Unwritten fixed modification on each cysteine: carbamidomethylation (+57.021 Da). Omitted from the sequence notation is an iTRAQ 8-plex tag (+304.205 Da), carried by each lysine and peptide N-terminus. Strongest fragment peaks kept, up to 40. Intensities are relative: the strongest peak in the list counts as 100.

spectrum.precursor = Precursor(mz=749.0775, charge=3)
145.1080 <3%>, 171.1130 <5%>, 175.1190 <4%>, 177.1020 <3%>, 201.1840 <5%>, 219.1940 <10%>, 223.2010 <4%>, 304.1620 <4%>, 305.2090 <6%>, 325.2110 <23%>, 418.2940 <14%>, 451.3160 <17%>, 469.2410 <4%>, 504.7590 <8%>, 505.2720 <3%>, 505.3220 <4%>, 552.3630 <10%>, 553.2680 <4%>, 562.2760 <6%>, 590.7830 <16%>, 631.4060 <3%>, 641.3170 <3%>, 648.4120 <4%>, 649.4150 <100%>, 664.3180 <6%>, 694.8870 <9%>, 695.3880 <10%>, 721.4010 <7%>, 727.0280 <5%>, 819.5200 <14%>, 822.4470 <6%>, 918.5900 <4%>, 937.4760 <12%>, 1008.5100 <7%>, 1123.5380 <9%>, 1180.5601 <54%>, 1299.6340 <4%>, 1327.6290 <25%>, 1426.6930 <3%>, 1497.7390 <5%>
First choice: LSSETDADGFVAVPTK, almost certain, 99%
Mods: only the fixed ones | Calculated monoisotopic mass: 2244.2099 Da | Precursor mass error: +0.3 ppm | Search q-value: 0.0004 | Species: Phaeodactylum tricornutum
Explained peaks:
ion	m/z
y3	649.4150
b9	1180.5601
b10	1327.6290
y3^2+	325.2110
y1	451.3160
y5	819.5200
b1	418.2940
b6	937.4760
y2	552.3630
b8	1123.5380
b4	721.4010
b7	1008.5100
whole tag	305.2090
b5	822.4470
b12	1497.7390
int. VA	171.1130
b2	505.3220
a10	1299.6340
int. GFV	304.1620
y6	918.5900
y3-H2O	631.4060
b11	1426.6930

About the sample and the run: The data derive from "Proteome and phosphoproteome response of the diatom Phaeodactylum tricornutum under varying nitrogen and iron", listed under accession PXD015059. Species sampled: Phaeodactylum tricornutum. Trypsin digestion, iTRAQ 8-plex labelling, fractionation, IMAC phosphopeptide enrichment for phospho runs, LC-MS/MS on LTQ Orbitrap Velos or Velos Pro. Recorded for this sample: material: cells. Enzymatic digestion was performed using trypsin. For these measurements the instrument was LTQ Orbitrap Velos.